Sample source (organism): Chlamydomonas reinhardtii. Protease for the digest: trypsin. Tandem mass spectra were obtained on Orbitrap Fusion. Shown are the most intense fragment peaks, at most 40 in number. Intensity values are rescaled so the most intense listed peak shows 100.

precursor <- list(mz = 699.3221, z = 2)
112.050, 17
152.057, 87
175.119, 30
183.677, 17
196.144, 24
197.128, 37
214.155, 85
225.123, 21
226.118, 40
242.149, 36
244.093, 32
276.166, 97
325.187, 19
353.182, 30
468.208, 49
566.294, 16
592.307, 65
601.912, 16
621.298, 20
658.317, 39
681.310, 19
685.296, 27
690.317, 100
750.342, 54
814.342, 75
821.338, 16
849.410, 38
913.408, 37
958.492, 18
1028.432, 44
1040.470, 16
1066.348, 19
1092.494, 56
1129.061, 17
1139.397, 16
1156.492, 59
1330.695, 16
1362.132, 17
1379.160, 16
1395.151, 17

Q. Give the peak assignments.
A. 175.119 (y1), 276.166 (y2), 685.296 (y5), 814.342 (y6), 913.408 (y7), 1028.432 (y8), 1156.492 (y10), 242.149 (b2), 621.298 (y5-CH4SO), 750.342 (y6-CH4SO), 849.410 (y7-CH4SO), 1092.494 (y10-CH4SO), 225.123 (b2-NH3), 353.182 (b4-NH3), 468.208 (b5-NH3), 566.294 (b6-H2O), 214.155 (a2), 690.317 (precursor-H2O++), 244.093 (internal GAD)

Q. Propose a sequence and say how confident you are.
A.
- QLGADVEFM(ox)DTR (prob. 99%)

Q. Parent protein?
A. ACT domain-containing protein (CHLRE_18g749447v5, A0A2K3CNJ5), residues 231 to 242.

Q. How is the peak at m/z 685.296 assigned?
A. The ion at m/z 685.296 is y5, corresponding to the last 5 residues (FMDTR), charge 1+.

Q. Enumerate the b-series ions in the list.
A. b2.

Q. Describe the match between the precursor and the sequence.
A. The error is +0.3 ppm, given a calculated m/z of 699.3219.